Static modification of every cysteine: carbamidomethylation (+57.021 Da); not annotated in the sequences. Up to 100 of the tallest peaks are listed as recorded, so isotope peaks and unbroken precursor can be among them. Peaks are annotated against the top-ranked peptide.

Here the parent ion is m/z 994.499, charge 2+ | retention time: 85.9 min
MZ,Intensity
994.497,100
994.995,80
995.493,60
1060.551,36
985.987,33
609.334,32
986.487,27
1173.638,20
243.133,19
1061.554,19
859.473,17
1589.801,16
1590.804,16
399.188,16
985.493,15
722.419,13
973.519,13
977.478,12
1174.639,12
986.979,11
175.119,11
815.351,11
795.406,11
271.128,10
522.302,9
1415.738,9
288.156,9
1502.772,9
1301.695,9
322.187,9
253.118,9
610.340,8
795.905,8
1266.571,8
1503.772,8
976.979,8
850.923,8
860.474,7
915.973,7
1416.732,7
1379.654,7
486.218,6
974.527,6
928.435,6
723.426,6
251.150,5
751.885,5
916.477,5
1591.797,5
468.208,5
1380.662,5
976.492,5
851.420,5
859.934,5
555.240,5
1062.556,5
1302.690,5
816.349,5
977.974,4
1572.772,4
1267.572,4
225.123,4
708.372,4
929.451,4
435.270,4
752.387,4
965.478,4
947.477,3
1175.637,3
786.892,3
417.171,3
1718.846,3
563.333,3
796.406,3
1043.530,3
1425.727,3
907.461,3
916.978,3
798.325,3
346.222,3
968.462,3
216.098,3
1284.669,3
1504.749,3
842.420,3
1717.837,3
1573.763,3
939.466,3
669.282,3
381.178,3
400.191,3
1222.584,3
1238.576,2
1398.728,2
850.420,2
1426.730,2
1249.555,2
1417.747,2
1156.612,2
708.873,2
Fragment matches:
175.119,y_1+
322.187,y_2+
435.270,y_3+
522.302,y_4+
609.334,y_5+
722.419,y_6+
859.473,y_7+
973.519,y_8+
1060.551,y_9+
1173.638,y_10+
1301.695,y_11+
1415.738,y_12+
708.372,y_12++
1502.772,y_13+
751.885,y_13++
1589.801,y_14+
795.406,y_14++
915.973,y_16++
271.128,b_2+
399.188,b_3+
486.218,b_4+
815.351,b_7+
928.435,b_8+
1266.571,b_11+
1379.654,b_12+
1043.530,y_9-NH3+
1156.612,y_10-NH3+
1284.669,y_11-NH3+
1572.772,y_14-NH3+
786.892,y_14-NH3++
850.420,y_15-H2O++
850.923,y_15-NH3++
907.461,y_16-NH3++
253.118,b_2-H2O+
381.178,b_3-H2O+
468.208,b_4-H2O+
555.240,b_5-H2O+
669.282,b_6-H2O+
798.325,b_7-NH3+
243.133,a_2+
1238.576,a_11+
985.493,precursor-H2O++
985.987,precursor-NH3++
994.497,precursor++
216.098,internal-QS
251.150,internal-HI
288.156,internal-ISS
417.171,internal-QSSN
400.191,b_3+ 13C
610.340,y_5+ 13C
708.873,y_12++ 13C
723.426,y_6+ 13C
752.387,y_13++ 13C
795.905,y_14++ 13C
796.406,y_14++ 13C2
816.349,b_7+ 13C
851.420,y_15-NH3++ 13C
860.474,y_7+ 13C
916.477,y_16++ 13C
916.978,y_16++ 13C2
974.527,y_8+ 13C
986.487,precursor-NH3++ 13C
994.995,precursor++ 13C
995.493,precursor++ 13C2
1061.554,y_9+ 13C
1062.556,y_9+ 13C2
1174.639,y_10+ 13C
1175.637,y_10+ 13C2
1267.572,b_11+ 13C
1302.690,y_11+ 13C
1380.662,b_12+ 13C
1416.732,y_12+ 13C
1417.747,y_12+ 13C2
1503.772,y_13+ 13C
1573.763,y_14-NH3+ 13C
1590.804,y_14+ 13C
1591.797,y_14+ 13C2
Top candidate: (+42.01)-DLQSSNQLSNHISSLFR
How sure: 55%
Not ruled out: n/a
Precursor neutral mass: 1986.983 Da

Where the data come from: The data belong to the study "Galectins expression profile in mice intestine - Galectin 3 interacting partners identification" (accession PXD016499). Material from Mus musculus was analysed. Sample details: strain: C57BL/6; material: jejunum enterocytes. Proteolysis was carried out with trypsin. Fragmentation type: HCD.